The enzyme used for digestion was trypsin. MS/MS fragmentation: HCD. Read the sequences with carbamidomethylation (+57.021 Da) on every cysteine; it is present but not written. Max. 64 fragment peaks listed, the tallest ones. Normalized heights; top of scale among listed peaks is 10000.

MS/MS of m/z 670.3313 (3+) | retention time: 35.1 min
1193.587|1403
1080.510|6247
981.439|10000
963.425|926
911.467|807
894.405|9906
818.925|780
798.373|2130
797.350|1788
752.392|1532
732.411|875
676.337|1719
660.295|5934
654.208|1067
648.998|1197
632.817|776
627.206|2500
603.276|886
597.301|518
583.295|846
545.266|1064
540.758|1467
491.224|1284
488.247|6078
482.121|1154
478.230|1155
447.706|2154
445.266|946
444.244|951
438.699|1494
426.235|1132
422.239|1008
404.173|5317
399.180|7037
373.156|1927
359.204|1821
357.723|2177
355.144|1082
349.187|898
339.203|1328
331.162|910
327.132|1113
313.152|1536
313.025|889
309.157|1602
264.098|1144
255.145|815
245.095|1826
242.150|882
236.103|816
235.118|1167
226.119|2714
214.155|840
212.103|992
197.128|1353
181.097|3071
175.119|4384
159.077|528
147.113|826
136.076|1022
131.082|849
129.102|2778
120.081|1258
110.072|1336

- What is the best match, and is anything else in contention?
  * M[Oxidation]PQLTASAIVSPHGDESPR (near certain, 99%)

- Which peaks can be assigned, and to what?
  [(110.072, "H immonium"), (131.082, "internal AS-CO"), (159.077, "internal AS"), (175.119, "y1+"), (181.097, "b2-CH4SO+"), (214.155, "internal QL-CO"), (226.119, "internal PQ"), (235.118, "internal PH"), (242.150, "internal QL"), (245.095, "b2+"), (255.145, "y2-NH3+"), (309.157, "b3-CH4SO+"), (331.162, "internal TASA"), (339.203, "internal PQL"), (355.144, "b3-H2O+"), (359.204, "y3+"), (373.156, "b3+"), (399.180, "y7++"), (422.239, "b4-CH4SO+"), (438.699, "y8-H2O++"), (447.706, "y8++"), (488.247, "y4+"), (491.224, "y9++"), (540.758, "y10++"), (597.301, "y11++"), (603.276, "y5+"), (632.817, "y12++"), (648.998, "precursor-CH4SO+++"), (660.295, "y6+"), (676.337, "y13++"), (752.392, "b8-CH4SO+"), (797.350, "y7+"), (798.373, "b8-H2O+"), (818.925, "y16++"), (894.405, "y8+"), (911.467, "b9-H2O+"), (963.425, "y9-H2O+"), (981.439, "y9+"), (1080.510, "y10+"), (1193.587, "y11+")]

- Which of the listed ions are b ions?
  b2 and b3.

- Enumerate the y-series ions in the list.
  y1, y3, y4, y5, y6, y7, y8, y9, y10, y11, y12, y13 and y16.

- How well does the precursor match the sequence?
  The theoretical value, m/z 670.3301, yields a relative error of +1.8 ppm.